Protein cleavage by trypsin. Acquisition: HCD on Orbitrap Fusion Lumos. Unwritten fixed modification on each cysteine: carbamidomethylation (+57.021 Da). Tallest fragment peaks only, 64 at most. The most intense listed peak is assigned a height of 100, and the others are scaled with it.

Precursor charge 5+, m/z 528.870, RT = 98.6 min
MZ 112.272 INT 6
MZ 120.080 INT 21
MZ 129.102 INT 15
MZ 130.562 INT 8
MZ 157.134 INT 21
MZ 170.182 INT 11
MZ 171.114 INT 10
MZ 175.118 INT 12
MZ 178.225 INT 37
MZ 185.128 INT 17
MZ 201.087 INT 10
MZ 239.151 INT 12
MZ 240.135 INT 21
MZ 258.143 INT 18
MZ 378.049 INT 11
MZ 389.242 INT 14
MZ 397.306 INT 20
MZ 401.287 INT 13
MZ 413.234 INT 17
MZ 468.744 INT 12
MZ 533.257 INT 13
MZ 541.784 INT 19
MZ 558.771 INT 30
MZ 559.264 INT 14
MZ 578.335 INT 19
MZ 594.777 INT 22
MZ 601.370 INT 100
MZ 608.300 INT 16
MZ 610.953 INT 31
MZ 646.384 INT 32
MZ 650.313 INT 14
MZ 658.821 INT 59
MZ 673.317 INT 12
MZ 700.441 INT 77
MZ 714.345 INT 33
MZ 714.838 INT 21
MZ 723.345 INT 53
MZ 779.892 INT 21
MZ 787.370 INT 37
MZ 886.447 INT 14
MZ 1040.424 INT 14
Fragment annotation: 389.24 y3 +LEK, 646.38 y6 +SGL, 558.77 y10(2+), 608.30 y11(2+) +V, 658.82 y12(2+) +T, 723.35 y13(2+) +E, 779.89 y14(2+) +L, 413.23 b7(2+), 541.78 b9(2+) +EQ, 129.10 y1-H2O, 258.14 y2-H2O, 650.31 y12-NH3(2+), 714.35 y13-H2O(2+), 714.84 y13-NH3(2+), 239.15 b2-H2O, 240.14 b2-NH3, 120.08 b2-H2O(2+), 578.34 b5-NH3, 468.74 b8-H2O(2+), 533.26 b9-NH3(2+), 171.11 internal VA
Sequence: QKPQITEEQLETVVADFSGLLEK plus a calcium ion in place of two protons (+37.947 Da), site not determined, probability 40%